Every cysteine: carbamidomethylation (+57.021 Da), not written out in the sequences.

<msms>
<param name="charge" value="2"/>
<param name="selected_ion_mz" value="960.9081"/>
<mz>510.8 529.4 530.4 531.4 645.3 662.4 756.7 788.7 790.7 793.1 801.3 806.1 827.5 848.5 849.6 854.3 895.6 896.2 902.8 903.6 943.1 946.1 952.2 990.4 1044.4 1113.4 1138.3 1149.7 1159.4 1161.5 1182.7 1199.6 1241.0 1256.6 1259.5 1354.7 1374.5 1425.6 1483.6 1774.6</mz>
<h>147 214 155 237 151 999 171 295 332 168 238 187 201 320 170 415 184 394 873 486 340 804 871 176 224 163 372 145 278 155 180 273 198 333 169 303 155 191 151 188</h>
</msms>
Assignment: VLGQAGS(ph)S(ph)ALSQNQSGEK (98%)
Modified residues: phosphorylation on S7 and phosphorylation on S8 | Calculated mass: 1919.8027 Da | Bonds covered: 5 of 17 | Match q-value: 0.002 | Measured neutral mass: 1919.802 Da | Order taken from the database: V1-A9, N13-E17
Ions assigned:
- y10++ or y5-NH3, 531.4
- y6-NH3, 645.3
- y6, 662.4
- y7, 790.7
- y16-H3PO4++, 806.1
- parent-H2O++, 952.2
- y9, 990.4
- b10, 1044.4
- b11-H2O, 1113.4
- b12-H3PO4, 1161.5
- b12, 1259.5
- y13-H3PO4, 1354.7
- y14-H3PO4, 1425.6
- b14-H2O, 1483.6
- b17, 1774.6

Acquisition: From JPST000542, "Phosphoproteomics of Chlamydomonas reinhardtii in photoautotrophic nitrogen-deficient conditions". Sample conditions: organism: Chlamydomonas reinhardtii; material: cells; medium: photoautotrophic, nitrogen-deficient, air with 5% CO2. Digested with trypsin. The peptides were measured on LTQ Orbitrap. Fragments were measured at unit resolution, so match them within 0.5 m/z.